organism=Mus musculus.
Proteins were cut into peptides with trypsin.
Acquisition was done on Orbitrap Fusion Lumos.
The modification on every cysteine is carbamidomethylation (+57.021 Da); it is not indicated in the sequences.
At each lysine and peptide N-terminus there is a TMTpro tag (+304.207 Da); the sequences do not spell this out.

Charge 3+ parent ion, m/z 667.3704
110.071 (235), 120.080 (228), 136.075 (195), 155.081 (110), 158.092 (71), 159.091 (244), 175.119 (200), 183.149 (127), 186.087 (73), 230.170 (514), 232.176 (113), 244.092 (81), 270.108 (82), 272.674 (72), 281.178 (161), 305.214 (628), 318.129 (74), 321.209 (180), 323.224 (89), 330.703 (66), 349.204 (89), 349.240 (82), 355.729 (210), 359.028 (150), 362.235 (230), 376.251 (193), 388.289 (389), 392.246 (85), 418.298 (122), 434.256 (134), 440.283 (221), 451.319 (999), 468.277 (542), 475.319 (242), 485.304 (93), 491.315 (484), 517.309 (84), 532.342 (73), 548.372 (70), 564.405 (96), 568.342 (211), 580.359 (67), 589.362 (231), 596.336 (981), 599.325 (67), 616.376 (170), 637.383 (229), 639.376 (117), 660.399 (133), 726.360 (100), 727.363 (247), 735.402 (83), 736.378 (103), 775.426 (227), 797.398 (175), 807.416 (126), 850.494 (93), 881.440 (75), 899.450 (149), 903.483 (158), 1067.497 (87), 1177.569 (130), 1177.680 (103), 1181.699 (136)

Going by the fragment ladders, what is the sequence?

A precursor at m/z 667.3704 with charge 3+ means a neutral mass of 1999.089 Da.

y ions read from the C-terminal end; the starting point is water plus a proton (19.018):
y1 451.319: +432.301 = K(+304.21)
y2 580.359: +129.040 = E
y3 637.383: +57.024 = G
From the end of the y ladder to the whole peptide (MH+): 1362.71 = residues not identified by this step

The b series is read from the N-terminus and starts from a proton (1.007):
b1 362.235: +361.228 = G with the terminal +304.21
b2 475.319: +113.084 = L/I
b3 589.362: +114.043 = N
b4 660.399: +71.037 = A
b5 775.426: +115.027 = D
b6 903.483: +128.057 = Q

Given the precursor mass, the b ion at 903.483 and the y ion at 637.383 break bonds that are 460.24 apart: residues not identified by this step

Together the steps give GLNADQ(460.24 Da)GEK, with each open stretch written as its mass. Each L may be isoleucine.

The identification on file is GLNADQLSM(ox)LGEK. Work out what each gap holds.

460.24: LSM(ox)L, 460.236 by calculation
Calculated mass 1999.091 Da; observed 1999.089 Da.

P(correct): 0.99
Annotated peaks: intact tag (305.214), b1 (362.235), y1 (451.319), b2 (475.319), y2 (580.359), b3 (589.362), y3 (637.383), b4 (660.399), b5 (775.426), b6 (903.483)